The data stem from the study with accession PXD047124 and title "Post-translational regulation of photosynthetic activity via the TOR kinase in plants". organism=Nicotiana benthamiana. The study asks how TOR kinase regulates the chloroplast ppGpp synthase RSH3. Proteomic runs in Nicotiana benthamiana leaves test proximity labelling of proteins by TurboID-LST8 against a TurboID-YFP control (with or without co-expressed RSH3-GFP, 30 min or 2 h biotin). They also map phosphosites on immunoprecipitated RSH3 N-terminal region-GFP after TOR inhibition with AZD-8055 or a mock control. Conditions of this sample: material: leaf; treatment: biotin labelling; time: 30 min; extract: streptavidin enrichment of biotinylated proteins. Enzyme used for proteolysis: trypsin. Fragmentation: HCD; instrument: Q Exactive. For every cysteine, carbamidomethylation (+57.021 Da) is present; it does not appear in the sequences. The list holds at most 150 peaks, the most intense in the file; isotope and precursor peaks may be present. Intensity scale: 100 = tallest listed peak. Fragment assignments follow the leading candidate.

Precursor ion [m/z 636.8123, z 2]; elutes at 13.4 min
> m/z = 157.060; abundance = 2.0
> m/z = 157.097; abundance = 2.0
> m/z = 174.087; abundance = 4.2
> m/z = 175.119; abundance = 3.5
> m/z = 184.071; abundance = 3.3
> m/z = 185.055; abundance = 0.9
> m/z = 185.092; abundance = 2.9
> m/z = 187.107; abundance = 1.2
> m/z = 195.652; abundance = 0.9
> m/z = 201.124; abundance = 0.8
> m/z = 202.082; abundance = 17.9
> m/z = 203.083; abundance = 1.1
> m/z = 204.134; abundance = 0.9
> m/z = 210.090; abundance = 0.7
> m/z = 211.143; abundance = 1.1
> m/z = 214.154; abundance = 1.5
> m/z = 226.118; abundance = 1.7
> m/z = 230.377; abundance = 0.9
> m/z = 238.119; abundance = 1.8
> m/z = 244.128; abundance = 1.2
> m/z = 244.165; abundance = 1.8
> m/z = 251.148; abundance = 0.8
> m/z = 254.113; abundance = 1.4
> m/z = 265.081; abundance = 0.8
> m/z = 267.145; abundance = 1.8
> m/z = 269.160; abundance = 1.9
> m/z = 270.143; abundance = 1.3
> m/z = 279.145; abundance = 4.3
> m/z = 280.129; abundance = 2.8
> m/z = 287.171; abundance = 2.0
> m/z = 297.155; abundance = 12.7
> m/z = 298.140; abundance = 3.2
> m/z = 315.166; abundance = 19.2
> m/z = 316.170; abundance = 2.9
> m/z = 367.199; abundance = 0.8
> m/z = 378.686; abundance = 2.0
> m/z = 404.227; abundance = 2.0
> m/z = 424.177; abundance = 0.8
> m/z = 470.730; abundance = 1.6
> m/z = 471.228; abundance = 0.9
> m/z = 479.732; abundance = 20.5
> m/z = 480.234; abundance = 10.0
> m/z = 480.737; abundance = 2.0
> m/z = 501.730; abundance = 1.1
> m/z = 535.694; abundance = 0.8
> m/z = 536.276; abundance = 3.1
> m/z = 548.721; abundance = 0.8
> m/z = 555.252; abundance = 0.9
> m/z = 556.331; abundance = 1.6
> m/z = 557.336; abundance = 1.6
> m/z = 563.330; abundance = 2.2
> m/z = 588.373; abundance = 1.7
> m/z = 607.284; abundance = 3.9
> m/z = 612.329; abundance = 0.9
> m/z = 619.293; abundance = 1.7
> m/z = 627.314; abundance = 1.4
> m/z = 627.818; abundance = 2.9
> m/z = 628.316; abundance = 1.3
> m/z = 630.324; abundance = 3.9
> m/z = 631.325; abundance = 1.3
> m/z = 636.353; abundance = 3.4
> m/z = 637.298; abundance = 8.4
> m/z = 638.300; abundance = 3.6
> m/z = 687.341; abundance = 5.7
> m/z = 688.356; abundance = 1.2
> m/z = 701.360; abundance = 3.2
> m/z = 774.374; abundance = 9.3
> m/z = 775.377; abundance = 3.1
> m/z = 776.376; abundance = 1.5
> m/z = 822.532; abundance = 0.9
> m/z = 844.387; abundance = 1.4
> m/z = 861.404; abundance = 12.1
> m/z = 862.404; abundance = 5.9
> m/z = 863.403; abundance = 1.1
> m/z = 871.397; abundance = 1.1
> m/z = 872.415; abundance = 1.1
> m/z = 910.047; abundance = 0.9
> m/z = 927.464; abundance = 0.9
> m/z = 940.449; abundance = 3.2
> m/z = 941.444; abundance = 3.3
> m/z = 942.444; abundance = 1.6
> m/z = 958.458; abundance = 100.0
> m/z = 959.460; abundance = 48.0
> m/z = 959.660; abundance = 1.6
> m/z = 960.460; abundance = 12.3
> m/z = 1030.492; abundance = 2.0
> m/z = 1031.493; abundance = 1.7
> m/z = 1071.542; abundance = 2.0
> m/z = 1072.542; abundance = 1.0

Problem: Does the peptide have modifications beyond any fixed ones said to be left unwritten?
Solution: No modifications to list.

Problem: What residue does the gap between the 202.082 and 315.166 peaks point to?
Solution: The two peaks differ by 113.084; this matches leucine or isoleucine (L/I), residue mass 113.084.

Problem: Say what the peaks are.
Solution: 175.12: y1, 404.23: y3, 630.32: y5, 687.34: y6, 774.37: y7, 861.40: y8, 958.46: y9, 479.73: y9²⁺, 1071.54: y10, 536.28: y10²⁺, 202.08: b2, 315.17: b3, 378.69: y7-H2O²⁺, 844.39: y8-NH3, 940.45: y9-H2O, 470.73: y9-H2O²⁺, 184.07: b2-H2O, 185.06: b2-NH3, 297.16: b3-H2O, 298.14: b3-NH3, 174.09: a2, 287.17: a3, 157.10: int(PS-CO), 185.09: int(PS), 201.12: int(SL), 211.14: int(LP), 203.08: b2 iso1, 316.17: b3 iso1, 471.23: y9-H2O²⁺ iso1, 480.23: y9²⁺ iso1, 480.74: y9²⁺ iso2, 631.33: y5 iso1, 775.38: y7 iso1, 776.38: y7 iso2, 862.40: y8 iso1, 863.40: y8 iso2, 941.44: y9-H2O iso1, 942.44: y9-H2O iso2, 959.46: y9 iso1, 960.46: y9 iso2, 1072.54: y10 iso1

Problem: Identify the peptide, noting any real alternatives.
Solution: NSLPSSGPETQR [0.99]

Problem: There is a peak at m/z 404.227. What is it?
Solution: Assignment for m/z 404.227: y3, i.e. the last 3 residues (TQR), charge 1+.

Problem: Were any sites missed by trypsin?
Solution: Count: 0.

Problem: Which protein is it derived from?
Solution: Syntaxin-52-like (LOC104224075, A0A1U7W9Q4, Nicotiana sylvestris), residues 30 to 41; the same sequence is also encoded elsewhere (other genes: 1).